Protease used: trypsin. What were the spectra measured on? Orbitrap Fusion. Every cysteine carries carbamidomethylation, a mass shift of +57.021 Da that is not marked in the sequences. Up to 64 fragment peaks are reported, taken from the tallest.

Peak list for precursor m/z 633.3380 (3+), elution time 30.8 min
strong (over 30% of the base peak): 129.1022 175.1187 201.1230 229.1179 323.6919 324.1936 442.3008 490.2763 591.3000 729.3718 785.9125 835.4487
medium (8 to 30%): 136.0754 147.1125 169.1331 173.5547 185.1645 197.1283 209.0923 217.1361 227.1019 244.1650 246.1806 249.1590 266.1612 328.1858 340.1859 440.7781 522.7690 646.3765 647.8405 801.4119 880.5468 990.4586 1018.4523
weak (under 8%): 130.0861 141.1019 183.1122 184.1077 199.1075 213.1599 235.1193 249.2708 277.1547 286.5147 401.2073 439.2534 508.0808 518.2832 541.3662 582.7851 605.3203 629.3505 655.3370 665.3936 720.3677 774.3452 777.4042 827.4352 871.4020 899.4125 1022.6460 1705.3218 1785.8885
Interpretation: DLVLYLHKDEHGFRR [0.99]
Modified residues: none; Chemical formula: C86H132N26O23; Monoisotopic mass: 1896.9959 Da; Error: -1.9 ppm; Cleavages seen: 8 of 14; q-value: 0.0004; Residues the ladder does not order: D1-L2, K8-D9, E10-R14
Fragment assignments: imm. Y 136.0754, y1 175.1187, LV-CO internal 185.1645, a2 201.1230, LV internal 213.1599, b2 229.1179, LY-CO internal 249.1590, HK internal 266.1612, LY internal 277.1547, b3 328.1858, y6(2+) 401.2073, y4-NH3 518.2832, y8(2+) 522.7690, y9-NH3(2+) 582.7851, y9(2+) 591.3000, y10(2+) 647.8405, y5-NH3 655.3370, y11-H2O(2+) 720.3677, y11(2+) 729.3718, y12-NH3(2+) 777.4042, y12(2+) 785.9125, y6 801.4119, y13(2+) 835.4487, y7-NH3 899.4125